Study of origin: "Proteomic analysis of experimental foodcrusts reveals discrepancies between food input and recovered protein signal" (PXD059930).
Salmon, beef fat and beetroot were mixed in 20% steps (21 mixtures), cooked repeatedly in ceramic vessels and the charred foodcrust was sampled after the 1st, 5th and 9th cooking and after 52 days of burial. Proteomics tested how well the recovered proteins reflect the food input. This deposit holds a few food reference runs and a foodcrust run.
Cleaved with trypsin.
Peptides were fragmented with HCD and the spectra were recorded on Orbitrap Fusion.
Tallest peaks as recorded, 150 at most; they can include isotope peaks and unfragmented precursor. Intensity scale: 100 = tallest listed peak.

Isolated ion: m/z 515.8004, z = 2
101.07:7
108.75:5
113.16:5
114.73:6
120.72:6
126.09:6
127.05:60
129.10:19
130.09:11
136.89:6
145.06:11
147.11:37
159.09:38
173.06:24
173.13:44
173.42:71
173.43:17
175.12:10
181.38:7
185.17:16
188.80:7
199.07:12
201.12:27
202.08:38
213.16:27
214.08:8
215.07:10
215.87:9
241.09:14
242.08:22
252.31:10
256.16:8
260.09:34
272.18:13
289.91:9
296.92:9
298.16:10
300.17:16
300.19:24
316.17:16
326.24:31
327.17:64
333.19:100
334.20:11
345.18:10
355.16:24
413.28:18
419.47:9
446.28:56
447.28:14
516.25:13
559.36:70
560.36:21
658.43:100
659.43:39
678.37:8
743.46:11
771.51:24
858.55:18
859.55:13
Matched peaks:
147.11: y1 +K
333.19: y2 +W
446.28: y3 +L
559.36: y4 +I
658.43: y5 +V
771.51: y6 +L
858.55: y7 +S
173.06: b2 +GD
260.09: b3 +S
129.10: y1-H2O
130.09: y1-NH3
316.17: y2-NH3
242.08: b3-H2O
355.16: b4-H2O
145.06: a2
173.13: int(SL-CO)
185.17: int(LV-CO)
201.12: int(SL)
213.16: int(LV)
272.18: int(LW-CO)
300.17: int(LW)
300.19: int(SLV)
326.24: int(LVI)
413.28: int(SLVI)
159.09: imm W
334.20: y2+i
447.28: y3+i
560.36: y4+i
659.43: y5+i
859.55: y7+i
Interpretation: GDSLVILWK
Posterior probability: 99%
Monoisotopic mass: 1029.5859 Da; Error: +0.4 ppm; Measured neutral mass: 1029.586 Da